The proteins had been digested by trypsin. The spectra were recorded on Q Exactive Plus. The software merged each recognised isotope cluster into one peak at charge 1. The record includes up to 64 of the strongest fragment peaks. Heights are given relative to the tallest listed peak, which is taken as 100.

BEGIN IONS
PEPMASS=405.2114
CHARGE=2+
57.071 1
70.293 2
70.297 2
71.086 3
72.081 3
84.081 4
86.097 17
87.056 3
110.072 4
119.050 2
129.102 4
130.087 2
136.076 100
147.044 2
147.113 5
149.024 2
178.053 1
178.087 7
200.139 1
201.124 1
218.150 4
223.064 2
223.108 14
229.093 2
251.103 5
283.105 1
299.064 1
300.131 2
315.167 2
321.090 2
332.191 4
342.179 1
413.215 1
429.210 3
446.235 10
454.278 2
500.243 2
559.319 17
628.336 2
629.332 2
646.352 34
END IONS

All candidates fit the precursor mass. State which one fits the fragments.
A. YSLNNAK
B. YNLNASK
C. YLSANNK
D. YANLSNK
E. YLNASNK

A
The b and y ion matches total 7 for A, 2 for B, 3 for C, 2 for D and 2 for E.

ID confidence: 99%
Assignments:
84.08 → imm. K-NH3
86.10 → imm. L/I
87.06 → imm. N
129.10 → y1-H2O
130.09 → y1-NH3
136.08 → imm. Y
147.11 → y1
200.14 → y2-H2O
201.12 → y2-NH3
218.15 → y2
223.11 → a2
229.09 → NN internal
251.10 → b2
300.13 → NNA internal
315.17 → y3-NH3
332.19 → y3
342.18 → LNN internal
413.22 → LNNA internal
429.21 → y4-NH3
446.24 → y4
559.32 → y5
628.34 → y6-H2O
646.35 → y6